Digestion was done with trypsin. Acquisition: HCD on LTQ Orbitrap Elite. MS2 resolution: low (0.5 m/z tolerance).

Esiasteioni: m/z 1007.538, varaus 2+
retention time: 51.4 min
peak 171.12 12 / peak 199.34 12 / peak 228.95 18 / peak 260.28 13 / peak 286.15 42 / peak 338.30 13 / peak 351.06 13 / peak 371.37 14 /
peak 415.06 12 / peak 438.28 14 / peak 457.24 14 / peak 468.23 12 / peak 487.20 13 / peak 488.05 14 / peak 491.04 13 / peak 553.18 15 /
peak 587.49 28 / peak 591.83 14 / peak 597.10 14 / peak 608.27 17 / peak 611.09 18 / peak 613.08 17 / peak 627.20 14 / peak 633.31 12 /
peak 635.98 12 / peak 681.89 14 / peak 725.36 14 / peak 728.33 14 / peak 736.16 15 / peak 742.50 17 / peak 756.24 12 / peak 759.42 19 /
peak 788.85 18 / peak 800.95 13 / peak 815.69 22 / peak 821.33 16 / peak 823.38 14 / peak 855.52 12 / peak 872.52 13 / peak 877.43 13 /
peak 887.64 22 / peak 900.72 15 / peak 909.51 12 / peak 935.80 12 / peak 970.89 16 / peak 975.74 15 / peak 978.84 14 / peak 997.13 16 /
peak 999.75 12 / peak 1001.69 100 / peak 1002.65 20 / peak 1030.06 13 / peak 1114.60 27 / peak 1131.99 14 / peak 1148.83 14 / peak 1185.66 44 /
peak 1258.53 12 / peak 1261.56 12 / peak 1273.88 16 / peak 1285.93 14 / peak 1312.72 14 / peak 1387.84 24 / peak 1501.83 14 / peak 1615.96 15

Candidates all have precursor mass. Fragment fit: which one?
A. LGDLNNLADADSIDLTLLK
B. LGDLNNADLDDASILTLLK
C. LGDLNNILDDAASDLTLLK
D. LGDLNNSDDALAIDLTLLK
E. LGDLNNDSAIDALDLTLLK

E, that is, LGDLNNDSAIDALDLTLLK.

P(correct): 99%
Fragment assignments: [(1001.69, "y(9)"), (1185.66, "y(11)"), (286.15, "b(3)"), (587.49, "y(5)"), (1114.60, "y(10)"), (1387.84, "y(13)"), (815.69, "y(7)"), (1002.65, "y(9) iso1"), (742.50, "b(7)"), (1615.96, "y(15)"), (627.20, "b(6)"), (1312.72, "b(13)"), (371.37, "a(4)"), (725.36, "b(7)-NH3"), (1501.83, "y(14)"), (260.28, "y(2)"), (171.12, "b(2)")]